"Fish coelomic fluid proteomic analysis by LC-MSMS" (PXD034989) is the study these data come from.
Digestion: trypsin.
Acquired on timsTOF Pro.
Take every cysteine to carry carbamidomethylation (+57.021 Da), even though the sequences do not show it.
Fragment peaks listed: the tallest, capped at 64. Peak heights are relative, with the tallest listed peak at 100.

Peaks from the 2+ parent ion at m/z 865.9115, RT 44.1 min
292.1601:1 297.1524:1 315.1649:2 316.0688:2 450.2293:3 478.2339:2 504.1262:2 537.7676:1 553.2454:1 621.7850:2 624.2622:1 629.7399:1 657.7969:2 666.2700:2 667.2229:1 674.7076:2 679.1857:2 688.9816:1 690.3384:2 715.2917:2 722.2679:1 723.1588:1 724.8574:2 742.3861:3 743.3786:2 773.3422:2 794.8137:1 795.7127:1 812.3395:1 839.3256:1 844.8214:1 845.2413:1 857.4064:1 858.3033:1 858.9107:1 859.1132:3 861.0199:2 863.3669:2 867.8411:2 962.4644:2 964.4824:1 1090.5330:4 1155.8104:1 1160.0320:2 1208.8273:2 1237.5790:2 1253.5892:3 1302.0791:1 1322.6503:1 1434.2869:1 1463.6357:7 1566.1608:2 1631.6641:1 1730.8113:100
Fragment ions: y6 at 742.3861, y8 +GY at 962.4644, y9 +Q at 1090.5330, y10 +Y at 1253.5892, y12++ +EY at 773.3422, b3 +GKE at 315.1649, b4 +Y at 478.2339, b3-H2O at 297.1524, b5-NH3 at 624.2622, a4 at 450.2293, p-NH3++ at 857.4064, p at 1730.8113
Hits:
- GKEYYQGYGYYAIR: high
Modified residues: none; Elemental formula: C82H111N19O23; Precursor error: -0.9 ppm; Intensity explained: 64%; Protein: Alpha-2-macroglobulin-like (A0A8C9XB82); Measured neutral mass: 1729.808 Da; Order not fixed by the main ion series: G1-K2, G7-Y8, G9-R14